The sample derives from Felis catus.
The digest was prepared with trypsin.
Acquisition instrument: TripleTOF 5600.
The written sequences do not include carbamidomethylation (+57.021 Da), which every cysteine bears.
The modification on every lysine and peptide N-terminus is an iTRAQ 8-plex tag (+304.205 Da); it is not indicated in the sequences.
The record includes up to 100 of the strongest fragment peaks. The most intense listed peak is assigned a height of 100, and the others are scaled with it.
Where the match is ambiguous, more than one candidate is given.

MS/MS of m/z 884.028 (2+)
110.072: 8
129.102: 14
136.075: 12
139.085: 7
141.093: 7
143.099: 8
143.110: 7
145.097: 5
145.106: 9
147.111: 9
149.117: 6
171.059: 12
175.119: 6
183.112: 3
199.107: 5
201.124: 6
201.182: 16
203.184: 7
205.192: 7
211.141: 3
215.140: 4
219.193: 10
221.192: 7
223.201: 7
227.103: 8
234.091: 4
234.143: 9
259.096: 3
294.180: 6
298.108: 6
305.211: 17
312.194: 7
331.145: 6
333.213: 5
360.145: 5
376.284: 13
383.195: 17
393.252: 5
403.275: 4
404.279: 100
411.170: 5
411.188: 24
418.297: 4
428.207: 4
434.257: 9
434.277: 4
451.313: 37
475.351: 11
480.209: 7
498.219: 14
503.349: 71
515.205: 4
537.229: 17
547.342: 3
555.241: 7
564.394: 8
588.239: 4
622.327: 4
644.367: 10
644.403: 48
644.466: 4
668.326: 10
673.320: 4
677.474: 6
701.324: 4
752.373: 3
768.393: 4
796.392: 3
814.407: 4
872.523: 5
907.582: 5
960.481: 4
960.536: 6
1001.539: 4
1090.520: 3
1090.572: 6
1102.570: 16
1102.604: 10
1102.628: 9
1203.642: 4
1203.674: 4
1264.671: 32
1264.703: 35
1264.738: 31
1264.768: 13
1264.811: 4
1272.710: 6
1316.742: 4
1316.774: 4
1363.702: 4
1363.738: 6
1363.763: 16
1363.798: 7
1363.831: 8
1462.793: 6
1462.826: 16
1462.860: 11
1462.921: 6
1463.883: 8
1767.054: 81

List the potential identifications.
VVPEMTELLK
Estimated confidence: high, 99%

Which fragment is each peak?
451.313 y1; 564.394 y2; 677.474 y3; 907.582 y5; 1264.703 y8; 1363.798 y9; 404.279 b1; 503.349 b2; 1090.572 b7; 1203.674 b8; 1316.742 b9; 376.284 a1; 475.351 a2; 1767.054 parent; 305.211 cleaved tag

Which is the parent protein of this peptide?
Electron transfer flavoprotein subunit alpha, mitochondrial (ETFA, A0ABI7Y222), residues 407 to 416.